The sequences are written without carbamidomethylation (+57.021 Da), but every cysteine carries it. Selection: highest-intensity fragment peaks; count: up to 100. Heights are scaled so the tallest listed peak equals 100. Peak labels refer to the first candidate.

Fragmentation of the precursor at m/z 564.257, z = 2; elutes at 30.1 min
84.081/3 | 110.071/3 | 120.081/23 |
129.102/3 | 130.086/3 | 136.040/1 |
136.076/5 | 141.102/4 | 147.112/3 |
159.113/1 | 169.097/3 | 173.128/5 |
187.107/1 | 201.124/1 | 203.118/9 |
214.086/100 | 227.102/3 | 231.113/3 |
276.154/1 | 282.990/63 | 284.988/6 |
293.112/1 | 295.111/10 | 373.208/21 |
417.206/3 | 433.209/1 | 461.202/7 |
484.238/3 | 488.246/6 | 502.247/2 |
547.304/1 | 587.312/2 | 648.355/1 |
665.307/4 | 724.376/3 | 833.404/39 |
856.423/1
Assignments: 147.112: y1+, 276.154: y2+, 373.208: y3+, 502.247: y4+, 665.307: y5+, 833.404: y7+, 417.206: y7++, 295.111: b2+, 129.102: y1-H2O+, 130.086: y1-NH3+, 484.238: y4-H2O+, 231.113: b2-CH4SO+, 461.202: int(PAYE), 84.081: immonium K-NH3, 120.081: immonium F, 136.076: immonium Y
Leading candidate: FM[Oxidation]PAYEPEK (99%)
Molecular formula: C52H74N10O16S | Calculated monoisotopic mass: 1126.5005 Da | Explained intensity: 38% | Backbone bonds with an ion: 6 of 8 | Precursor neutral mass: 1126.499 Da | Stretches of unproven order: F1-M2, P3-A4

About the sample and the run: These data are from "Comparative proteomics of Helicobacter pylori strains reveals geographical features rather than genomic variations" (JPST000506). Proteins were proteolysed with trypsin.